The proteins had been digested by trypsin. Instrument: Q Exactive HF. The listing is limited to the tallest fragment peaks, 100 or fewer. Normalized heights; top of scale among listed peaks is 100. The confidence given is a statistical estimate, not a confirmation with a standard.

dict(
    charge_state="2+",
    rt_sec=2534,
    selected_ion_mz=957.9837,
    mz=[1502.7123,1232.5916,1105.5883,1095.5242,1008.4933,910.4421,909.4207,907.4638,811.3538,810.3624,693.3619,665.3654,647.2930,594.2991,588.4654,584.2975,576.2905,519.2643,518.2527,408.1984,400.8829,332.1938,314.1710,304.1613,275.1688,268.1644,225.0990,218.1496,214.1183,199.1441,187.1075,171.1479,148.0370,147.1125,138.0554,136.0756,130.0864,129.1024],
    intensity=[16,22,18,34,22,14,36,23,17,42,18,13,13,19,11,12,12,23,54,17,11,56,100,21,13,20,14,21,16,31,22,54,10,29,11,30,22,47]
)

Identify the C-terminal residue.
Lysine, symbol K.

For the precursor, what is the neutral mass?
The value is 1913.953 Da, the product of (m/z − 1.00728) and 2.

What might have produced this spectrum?
VVDVGGGVHSVVYEGEGGAK (confidence 0.99)

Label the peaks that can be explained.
[(314.1710, "b3"), (332.1938, "y4"), (171.1479, "a2"), (518.2527, "y6"), (129.1024, "y1-H2O"), (810.3624, "y8"), (909.4207, "y9"), (1095.5242, "y11"), (199.1441, "b2"), (136.0756, "immonium Y"), (147.1125, "y1"), (907.4638, "b10"), (1232.5916, "y12"), (187.1075, "SV internal"), (130.0864, "y1-NH3"), (1008.4933, "y10"), (218.1496, "y2"), (1105.5883, "b12"), (214.1183, "VGG internal"), (1502.7123, "y16"), (225.0990, "HS internal"), (647.2930, "y7"), (275.1688, "y3"), (665.3654, "b8-H2O"), (584.2975, "b7")]